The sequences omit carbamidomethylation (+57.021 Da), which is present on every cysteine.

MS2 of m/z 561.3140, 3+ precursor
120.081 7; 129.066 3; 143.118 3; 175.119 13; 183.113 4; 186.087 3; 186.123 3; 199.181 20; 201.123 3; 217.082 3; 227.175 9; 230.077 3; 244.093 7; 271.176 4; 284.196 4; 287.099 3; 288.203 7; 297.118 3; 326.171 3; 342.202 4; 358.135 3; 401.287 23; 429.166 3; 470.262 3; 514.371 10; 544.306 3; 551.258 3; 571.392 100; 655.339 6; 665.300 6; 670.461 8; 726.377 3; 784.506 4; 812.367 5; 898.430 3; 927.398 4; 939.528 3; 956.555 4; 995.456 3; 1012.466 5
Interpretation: LLDQGQAGDNVGILLR
Confidence in the match: firm
Other possibilities: none in contention
Modifications: none
Chemical formula: C72H124N22O24
Error: +2.5 ppm
Bond coverage: 12 of 15
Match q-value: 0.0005
Protein's organism: Burkholderia thailandensis
Precursor neutral mass: 1680.920 Da
Order not shown by the fragments: G5-Q6, G8-D9
Explained peaks: y5 at 571.392, y3 at 401.287, a2 at 199.181, y1 at 175.119, y4 at 514.371, b2 at 227.175, y6 at 670.461, int(DQ) at 244.093, y2 at 288.203, b6 at 655.339, b10 at 1012.466, b3 at 342.202, y2-NH3 at 271.176, y7 at 784.506, int(GIL) at 284.196, y9 at 956.555, b7 at 726.377, int(AG) at 129.066, int(QG) at 186.087, b9 at 898.430, int(GDN) at 287.099, int(AGDN) at 358.135, y9-NH3 at 939.528, b4 at 470.262, int(DN) at 230.077

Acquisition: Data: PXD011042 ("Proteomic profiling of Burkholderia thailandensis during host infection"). Species listed for the study: Homo sapiens and Burkholderia thailandensis. Sample conditions: extract: total lysate (input); fraction: gel band 9. The peptides result from digestion with trypsin. Instrument = Q Exactive.